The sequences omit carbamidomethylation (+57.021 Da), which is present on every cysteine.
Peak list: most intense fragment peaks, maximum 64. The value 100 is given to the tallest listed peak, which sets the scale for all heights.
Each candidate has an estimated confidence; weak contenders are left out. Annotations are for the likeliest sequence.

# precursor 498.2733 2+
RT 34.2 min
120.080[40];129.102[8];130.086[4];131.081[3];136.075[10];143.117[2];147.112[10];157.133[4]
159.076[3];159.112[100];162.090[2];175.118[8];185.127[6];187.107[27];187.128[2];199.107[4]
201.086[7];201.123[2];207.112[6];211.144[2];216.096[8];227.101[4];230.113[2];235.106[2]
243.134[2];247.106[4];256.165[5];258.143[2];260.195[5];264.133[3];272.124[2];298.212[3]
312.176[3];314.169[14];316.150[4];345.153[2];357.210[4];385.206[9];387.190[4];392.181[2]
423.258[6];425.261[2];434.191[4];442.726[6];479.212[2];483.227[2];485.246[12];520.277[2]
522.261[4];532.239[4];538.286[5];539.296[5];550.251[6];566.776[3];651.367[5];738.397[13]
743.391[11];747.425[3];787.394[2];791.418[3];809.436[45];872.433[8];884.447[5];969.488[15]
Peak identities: 147.112 y1, 260.195 y2, 423.258 y3, 538.286 y4, 651.367 y5, 738.397 y6, 809.436 y7, 187.107 b2, 258.143 b3, 129.102 y1-18, 130.086 y1-17, 520.277 y4-18, 159.112 a2, 131.081 int(AS-28), 159.076 int(AS), 201.123 int(SL), 316.150 int(SLD), 392.181 int(LDY), 479.212 int(SLDY), 136.075 immonium Y
Call: SVASLDYIK
Conf.: 99%
Runners-up: none found
Theoretical neutral mass: 994.5335 Da
Bond coverage: 7 of 8
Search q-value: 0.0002
Organism: Caenorhabditis elegans
Order not fixed by the main ion series: S1-V2

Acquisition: Sample: Caenorhabditis elegans. The sample: material: embryos; treatment: heat stress (26 °C); extract: GFP-Trap immunoprecipitation. Proteins were subjected to digestion with trypsin. Tandem mass spectra were obtained on Orbitrap Exploris 480 by means of HCD fragmentation.